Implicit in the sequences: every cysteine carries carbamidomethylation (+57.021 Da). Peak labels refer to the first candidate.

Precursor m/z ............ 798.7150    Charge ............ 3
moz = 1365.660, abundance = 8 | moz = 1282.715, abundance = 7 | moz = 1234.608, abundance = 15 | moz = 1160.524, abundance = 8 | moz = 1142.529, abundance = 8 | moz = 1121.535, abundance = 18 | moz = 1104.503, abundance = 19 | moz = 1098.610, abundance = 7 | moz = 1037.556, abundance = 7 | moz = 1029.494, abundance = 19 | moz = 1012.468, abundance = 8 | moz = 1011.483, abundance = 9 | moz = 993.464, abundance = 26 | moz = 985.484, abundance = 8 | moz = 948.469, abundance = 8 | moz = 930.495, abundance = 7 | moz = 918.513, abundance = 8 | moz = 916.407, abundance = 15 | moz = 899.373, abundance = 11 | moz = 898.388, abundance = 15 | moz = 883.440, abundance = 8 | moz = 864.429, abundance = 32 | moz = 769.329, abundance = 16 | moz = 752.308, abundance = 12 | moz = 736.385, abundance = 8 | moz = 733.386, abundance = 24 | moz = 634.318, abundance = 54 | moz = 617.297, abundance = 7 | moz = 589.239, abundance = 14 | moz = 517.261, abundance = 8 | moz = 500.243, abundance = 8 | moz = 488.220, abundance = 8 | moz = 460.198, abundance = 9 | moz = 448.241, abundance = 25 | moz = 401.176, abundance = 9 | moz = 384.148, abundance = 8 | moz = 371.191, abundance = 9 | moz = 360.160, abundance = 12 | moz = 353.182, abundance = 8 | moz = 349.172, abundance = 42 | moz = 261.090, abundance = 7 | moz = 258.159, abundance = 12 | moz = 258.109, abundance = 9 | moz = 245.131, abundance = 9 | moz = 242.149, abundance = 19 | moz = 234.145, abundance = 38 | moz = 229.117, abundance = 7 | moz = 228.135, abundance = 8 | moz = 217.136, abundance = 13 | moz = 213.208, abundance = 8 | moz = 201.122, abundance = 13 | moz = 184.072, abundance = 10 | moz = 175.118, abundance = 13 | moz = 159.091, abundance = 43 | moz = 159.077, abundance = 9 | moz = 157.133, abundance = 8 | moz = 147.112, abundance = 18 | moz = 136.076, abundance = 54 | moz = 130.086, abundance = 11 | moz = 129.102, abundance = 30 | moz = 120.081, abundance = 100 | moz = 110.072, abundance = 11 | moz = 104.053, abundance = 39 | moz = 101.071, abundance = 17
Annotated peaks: 120.081 -> imm F; 634.318 -> y5; 136.076 -> imm Y; 159.091 -> imm W; 349.172 -> y3; 104.053 -> imm M; 234.145 -> y2; 864.429 -> y7; 129.102 -> y1-18; 993.464 -> y8; 448.241 -> y4; 733.386 -> y6; 242.149 -> int LQ; 1029.494 -> b8; 1104.503 -> y9-17; 1121.535 -> y9; 147.112 -> y1; 101.071 -> a1; 769.329 -> b6; 1234.608 -> y10; 916.407 -> b7; 898.388 -> b7-18; 589.239 -> b5-17; 217.136 -> int LM-28; 752.308 -> b6-17; 360.160 -> int EMV; 899.373 -> b7-17; 130.086 -> y1-17; 245.131 -> int LM; 258.109 -> int QE; 371.191 -> int LQE; 1011.483 -> b8-18; 1012.468 -> b8-17; 353.182 -> int LQE-18; 1142.529 -> b9-18; 1160.524 -> b9; 1365.660 -> y11; 488.220 -> int QEMV; 261.090 -> int EM; 617.297 -> y5-17
Match: QSFWGYFLMLQEMVWVDSK
Confidence: 99%
Modifications: none; Molecular formula: C114H160N24O29S2; Precursor mass error: +0.3 ppm; Share of listed intensity explained: 80%; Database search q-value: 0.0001; Precursor neutral mass: 2393.123 Da

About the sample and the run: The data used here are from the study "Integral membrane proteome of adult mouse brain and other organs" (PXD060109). Biological source: Mus musculus. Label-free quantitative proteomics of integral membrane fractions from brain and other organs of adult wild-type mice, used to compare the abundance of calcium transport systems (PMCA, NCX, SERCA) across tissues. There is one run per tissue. Sample conditions: genotype: wild type; material: intestine; extract: integral membrane fraction (carbonate-extracted); time: adult. Proteolysis was carried out with trypsin.